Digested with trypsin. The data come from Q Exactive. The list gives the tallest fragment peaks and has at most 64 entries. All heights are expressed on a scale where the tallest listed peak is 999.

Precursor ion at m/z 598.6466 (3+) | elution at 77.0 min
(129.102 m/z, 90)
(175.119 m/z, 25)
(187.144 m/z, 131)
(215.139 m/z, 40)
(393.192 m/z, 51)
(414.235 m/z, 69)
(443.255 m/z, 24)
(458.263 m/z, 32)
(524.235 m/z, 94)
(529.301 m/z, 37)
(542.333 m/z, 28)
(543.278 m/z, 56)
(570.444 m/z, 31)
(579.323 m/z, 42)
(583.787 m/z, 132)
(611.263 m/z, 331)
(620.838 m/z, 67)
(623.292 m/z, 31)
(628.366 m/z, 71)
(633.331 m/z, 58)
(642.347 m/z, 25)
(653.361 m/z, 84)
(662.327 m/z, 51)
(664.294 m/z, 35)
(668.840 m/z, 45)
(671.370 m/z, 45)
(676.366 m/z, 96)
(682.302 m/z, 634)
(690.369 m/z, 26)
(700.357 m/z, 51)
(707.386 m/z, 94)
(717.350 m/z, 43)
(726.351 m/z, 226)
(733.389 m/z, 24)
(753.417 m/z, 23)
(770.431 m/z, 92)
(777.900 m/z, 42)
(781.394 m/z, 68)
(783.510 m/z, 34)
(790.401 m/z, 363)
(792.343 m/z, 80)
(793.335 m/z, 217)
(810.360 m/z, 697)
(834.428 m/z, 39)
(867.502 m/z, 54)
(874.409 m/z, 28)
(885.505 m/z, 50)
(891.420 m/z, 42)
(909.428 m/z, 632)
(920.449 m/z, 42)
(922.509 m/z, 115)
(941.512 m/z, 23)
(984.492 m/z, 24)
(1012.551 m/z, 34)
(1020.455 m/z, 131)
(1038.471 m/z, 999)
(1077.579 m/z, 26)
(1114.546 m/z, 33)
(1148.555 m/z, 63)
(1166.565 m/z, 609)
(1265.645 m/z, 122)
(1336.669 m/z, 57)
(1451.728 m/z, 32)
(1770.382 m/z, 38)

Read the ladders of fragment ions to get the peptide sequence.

Precursor record: m/z 598.6466 | charge 3+ | neutral mass 1792.918 Da.

y series, C-terminal end first, starting from the mass of water plus a proton (19.018):
y1 175.119: +156.101 = R
y3 393.192: +218.073 = a gap (could be A + M(+15.99), or M + S, in either order)
y4 524.235: +131.043 = M
y5 611.263: +87.028 = S
y6 682.302: +71.039 = A
y7 810.360: +128.058 = Q
y8 909.428: +99.068 = V
y9 1038.471: +129.043 = E
y10 1166.565: +128.094 = K
y11 1265.645: +99.080 = V
y12 1336.669: +71.024 = A
Subtracting the last y ion from MH+: 457.26 = an unread stretch

b series, read from the N-terminus, starting from a proton (1.007):
b2 215.139: +214.132 = a gap (could be L/I + T, in either order)
b4 458.263: +243.124 = a gap (could be D + K, or R + S, in either order)
b5 529.301: +71.038 = A
b6 628.366: +99.065 = V
b8 885.505: +257.139 = a gap (could be E + K, or R + T, in either order)

What the steps support is [gap 214.132][gap 243.124]AVKEVQASM[gap 218.073]R; they leave the rest open.

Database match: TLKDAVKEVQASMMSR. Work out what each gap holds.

TL accounts for the 214.132 gap (calc. 214.132).
KD accounts for the 243.124 gap (calc. 243.122).
MS accounts for the 218.073 gap (calc. 218.073).
The peptide's calculated mass is 1792.918 Da.

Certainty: 99%
Peak identities:
175.119: y1
187.144: a2
215.139: b2
393.192: y3
414.235: internal KDAV
443.255: b8^2+
458.263: b4
524.235: y4
529.301: b5
583.787: y10^2+
611.263: y5
628.366: b6
664.294: y6-H2O
668.840: y12^2+
682.302: y6
717.350: y13-H2O^2+
726.351: y13^2+
781.394: y14-H2O^2+
790.401: y14^2+
792.343: y7-H2O
793.335: y7-NH3
810.360: y7
867.502: b8-H2O
885.505: b8
891.420: y8-H2O
909.428: y8
1020.455: y9-H2O
1038.471: y9
1148.555: y10-H2O
1166.565: y10
1265.645: y11
1336.669: y12